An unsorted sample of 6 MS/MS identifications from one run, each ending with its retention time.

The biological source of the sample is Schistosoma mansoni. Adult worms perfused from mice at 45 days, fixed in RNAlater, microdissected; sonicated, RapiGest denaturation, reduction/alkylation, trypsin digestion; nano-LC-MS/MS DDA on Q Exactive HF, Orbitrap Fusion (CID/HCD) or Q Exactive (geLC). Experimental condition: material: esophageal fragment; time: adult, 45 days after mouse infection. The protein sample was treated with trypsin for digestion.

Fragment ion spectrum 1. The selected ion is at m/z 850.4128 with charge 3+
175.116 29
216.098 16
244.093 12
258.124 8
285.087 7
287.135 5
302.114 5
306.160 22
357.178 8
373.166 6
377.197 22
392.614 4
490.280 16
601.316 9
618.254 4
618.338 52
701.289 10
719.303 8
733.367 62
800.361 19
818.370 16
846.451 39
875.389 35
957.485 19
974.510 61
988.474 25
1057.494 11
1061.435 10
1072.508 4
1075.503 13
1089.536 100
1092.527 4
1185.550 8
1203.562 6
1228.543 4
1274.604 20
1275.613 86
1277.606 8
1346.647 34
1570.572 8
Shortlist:
* YTEHSTVGLSQAWDQLDQLAMR	99%
Peak assignments: y1 = 175.116, y2 = 306.160, y3 = 377.197, y4 = 490.280, y5 = 618.338, y6 = 733.367, y7 = 846.451, y8 = 974.510, y9 = 1089.536, y10 = 1275.613, y11 = 1346.647, b5 = 618.254, b6 = 719.303, b7 = 818.370, b8 = 875.389, b9 = 988.474, b10 = 1075.503, b11 = 1203.562, b12 = 1274.604, y5-17 = 601.316, y8-17 = 957.485, y9-17 = 1072.508, b6-18 = 701.289, b7-18 = 800.361, b10-18 = 1057.494, b11-18 = 1185.550, internal-SQ = 216.098, internal-DQ = 244.093, internal-AW = 258.124, internal-SQA = 287.135, internal-WD = 302.114, internal-DQL = 357.178
RT (min): 67.7

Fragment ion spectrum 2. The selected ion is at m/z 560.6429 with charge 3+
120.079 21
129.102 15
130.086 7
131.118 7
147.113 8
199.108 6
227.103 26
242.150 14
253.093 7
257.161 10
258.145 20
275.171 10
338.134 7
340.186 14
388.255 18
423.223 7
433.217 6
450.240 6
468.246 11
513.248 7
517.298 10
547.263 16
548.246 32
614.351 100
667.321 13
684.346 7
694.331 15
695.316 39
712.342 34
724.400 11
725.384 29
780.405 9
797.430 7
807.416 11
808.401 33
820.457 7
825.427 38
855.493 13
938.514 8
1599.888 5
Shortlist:
* QAIHDFILQPEIQK	99%
Peak assignments: y1 = 147.113, y2 = 275.171, y3 = 388.255, y4 = 517.298, y5 = 614.351, y7 = 855.493, b6 = 712.342, b7 = 825.427, b8 = 938.514, y1-18 = 129.102, y1-17 = 130.086, y2-18 = 257.161, y2-17 = 258.145, y6-18 = 724.400, y6-17 = 725.384, b4-17 = 433.217, b5-18 = 547.263, b5-17 = 548.246, b6-18 = 694.331, b6-17 = 695.316, b7-18 = 807.416, b7-17 = 808.401, a6 = 684.346, a7 = 797.430, internal-PE-28 = 199.108, internal-PE = 227.103, internal-LQ = 242.150, internal-HD = 253.093, internal-PEI = 340.186, internal-LQPE = 468.246, internal-IHDF = 513.248, F immonium = 120.079
RT (min): 49.9

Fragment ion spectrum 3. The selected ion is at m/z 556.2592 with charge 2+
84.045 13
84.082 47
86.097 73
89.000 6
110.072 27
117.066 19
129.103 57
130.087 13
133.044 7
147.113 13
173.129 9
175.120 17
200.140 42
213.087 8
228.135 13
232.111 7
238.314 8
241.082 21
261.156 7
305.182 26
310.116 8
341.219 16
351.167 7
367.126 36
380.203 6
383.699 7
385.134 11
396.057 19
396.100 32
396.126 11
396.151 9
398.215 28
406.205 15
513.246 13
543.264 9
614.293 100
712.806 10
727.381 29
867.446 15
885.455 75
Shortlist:
* (pyro)-QEGSLTDHNK	90%
Peak assignments: y1 = 147.113, y2 = 261.156, y3 = 398.215, y4 = 513.246, y5 = 614.293, y6 = 727.381, b2 = 241.082, b4 = 385.134, y1-18 = 129.103, y1-17 = 130.087, y3-18 = 380.203, b4-18 = 367.126, a1 = 84.045, a2 = 213.087, K-17 immonium = 84.082, L/I immonium = 86.097, H immonium = 110.072
RT (min): 21.8

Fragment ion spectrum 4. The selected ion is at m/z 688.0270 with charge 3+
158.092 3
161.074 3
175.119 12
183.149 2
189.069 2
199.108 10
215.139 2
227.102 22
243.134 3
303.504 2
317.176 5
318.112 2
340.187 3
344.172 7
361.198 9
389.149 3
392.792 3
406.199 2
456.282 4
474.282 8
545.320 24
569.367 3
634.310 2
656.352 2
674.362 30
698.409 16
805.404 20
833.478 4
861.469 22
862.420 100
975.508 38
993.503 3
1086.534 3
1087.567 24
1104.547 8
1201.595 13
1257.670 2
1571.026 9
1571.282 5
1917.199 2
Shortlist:
* KVEVLEYPELGMEAIWR	99%
Peak assignments: y1 = 175.119, y2 = 361.198, y3 = 474.282, y4 = 545.320, y5 = 674.362, y6 = 805.404, y7 = 862.420, y8 = 975.508, y9 = 1104.547, y10 = 1201.595, b4 = 456.282, b5 = 569.367, b6 = 698.409, b7 = 861.469, b9 = 1087.567, b11 = 1257.670, y1-17 = 158.092, y2-17 = 344.172, y5-18 = 656.352, y9-18 = 1086.534, b3-17 = 340.187, a7 = 833.478, internal-GM-28 = 161.074, internal-GM = 189.069, internal-PE-28 = 199.108, internal-LE-28 = 215.139, internal-PE = 227.102, internal-LE = 243.134, internal-GME = 318.112, internal-GMEA = 389.149, internal-LEY = 406.199
RT (min): 70.1

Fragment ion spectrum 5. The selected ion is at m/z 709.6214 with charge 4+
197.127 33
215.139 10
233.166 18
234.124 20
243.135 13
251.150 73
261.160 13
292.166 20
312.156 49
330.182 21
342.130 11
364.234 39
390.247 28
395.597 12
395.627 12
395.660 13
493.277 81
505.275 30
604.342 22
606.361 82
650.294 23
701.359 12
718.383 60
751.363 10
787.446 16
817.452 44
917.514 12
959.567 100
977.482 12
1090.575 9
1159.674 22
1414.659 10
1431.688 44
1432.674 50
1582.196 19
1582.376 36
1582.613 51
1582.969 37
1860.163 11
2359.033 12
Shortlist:
* LHLEIPVDPVYKPEDLC(cam)VNVDSKR	99%
Peak assignments: y3 = 390.247, y4 = 505.275, y5 = 604.342, y6 = 718.383, y7 = 817.452, y8 = 977.482, y9 = 1090.575, y12 = 1431.688, b2 = 251.150, b3 = 364.234, b4 = 493.277, b5 = 606.361, b8 = 917.514, y6-17 = 701.359, y12-17 = 1414.659, internal-PV = 197.127, internal-LE-28 = 215.139, internal-LE = 243.135, internal-YK = 292.166, internal-PVD = 312.156, internal-PED = 342.130
RT (min): 56.3

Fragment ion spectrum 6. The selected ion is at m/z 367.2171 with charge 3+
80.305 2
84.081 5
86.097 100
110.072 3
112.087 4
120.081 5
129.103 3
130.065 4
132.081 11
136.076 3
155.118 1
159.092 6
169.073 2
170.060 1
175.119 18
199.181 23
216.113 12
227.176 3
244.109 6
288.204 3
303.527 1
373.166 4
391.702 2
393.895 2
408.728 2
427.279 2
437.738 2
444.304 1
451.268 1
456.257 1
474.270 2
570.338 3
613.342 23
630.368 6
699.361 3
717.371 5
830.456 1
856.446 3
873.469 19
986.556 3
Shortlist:
* LIGWGEIRR	99%
Peak assignments: y1 = 175.119, y3 = 444.304, y5 = 630.368, y6^2+ = 408.728, y7 = 873.469, y8 = 986.556, b2 = 227.176, y3-17 = 427.279, y5-17 = 613.342, y7-17 = 856.446, a2 = 199.181, internal-GW-28 = 216.113, internal-GW = 244.109, internal-GEIR = 456.257, L/I immonium = 86.097, R-17 immonium = 112.087, W immonium = 159.092
RT (min): 43.3